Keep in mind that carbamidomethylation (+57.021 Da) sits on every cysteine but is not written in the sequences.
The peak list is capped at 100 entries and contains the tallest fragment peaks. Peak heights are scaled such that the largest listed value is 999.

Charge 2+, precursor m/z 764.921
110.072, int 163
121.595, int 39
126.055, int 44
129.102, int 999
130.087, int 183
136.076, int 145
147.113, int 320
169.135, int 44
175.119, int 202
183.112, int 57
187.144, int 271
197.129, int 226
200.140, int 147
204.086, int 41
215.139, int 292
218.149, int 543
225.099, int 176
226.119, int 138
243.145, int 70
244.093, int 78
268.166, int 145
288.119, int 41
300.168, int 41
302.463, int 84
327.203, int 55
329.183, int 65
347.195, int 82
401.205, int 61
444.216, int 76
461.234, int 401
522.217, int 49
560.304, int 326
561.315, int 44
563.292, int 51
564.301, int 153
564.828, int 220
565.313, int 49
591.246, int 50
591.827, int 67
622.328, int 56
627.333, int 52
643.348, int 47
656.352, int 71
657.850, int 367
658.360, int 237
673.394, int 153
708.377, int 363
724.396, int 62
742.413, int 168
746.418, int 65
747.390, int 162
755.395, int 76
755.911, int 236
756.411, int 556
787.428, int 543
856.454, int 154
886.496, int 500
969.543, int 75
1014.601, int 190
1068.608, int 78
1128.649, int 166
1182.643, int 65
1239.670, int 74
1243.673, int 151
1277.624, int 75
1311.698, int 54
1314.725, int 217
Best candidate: LTADNKVNIVNEAK, 0.99
Chemical formula: C65H113N19O23
Calculated mass: 1527.8257 Da
Bonds covered: 13 of 13
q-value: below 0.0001
Protein match: Uncharacterized protein (A0A7M6UDT2)
Protein's organism: Nasonia vitripennis
Order not fixed by the main ion series: none
Explained peaks: 129.102 = y1-H2O, 756.411 = prec-NH3²⁺, 787.428 = y7, 218.149 = y2, 886.496 = y8, 461.234 = y4, 657.850 = y12²⁺, 708.377 = y13²⁺, 560.304 = y5, 147.113 = y1, 215.139 = b2, 187.144 = a2, 755.911 = prec-H2O²⁺, 197.129 = b2-H2O, 564.828 = y10²⁺, 1314.725 = y12, 1014.601 = y9, 130.087 = y1-NH3, 742.413 = b7, 1128.649 = y10, 856.454 = b8, 673.394 = y6, 1243.673 = y11, 200.140 = y2-H2O, 268.166 = b3-H2O, 347.195 = y3, 1068.608 = b10, 244.093 = internal NE, 444.216 = y4-NH3, 969.543 = b9, 656.352 = b12²⁺, 243.145 = internal NK, 591.827 = b11²⁺, 329.183 = y3-H2O, 1182.643 = b11, 724.396 = b7-H2O, 401.205 = b4, 622.328 = y11²⁺, 327.203 = internal VNI, 1311.698 = b12, 643.348 = b6, 288.119 = internal TAD

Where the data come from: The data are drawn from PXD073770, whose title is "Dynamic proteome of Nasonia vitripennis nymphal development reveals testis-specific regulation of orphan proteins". Sample species: Nasonia vitripennis. Enzymatic digestion was performed using trypsin. Instrument | Q Exactive HF.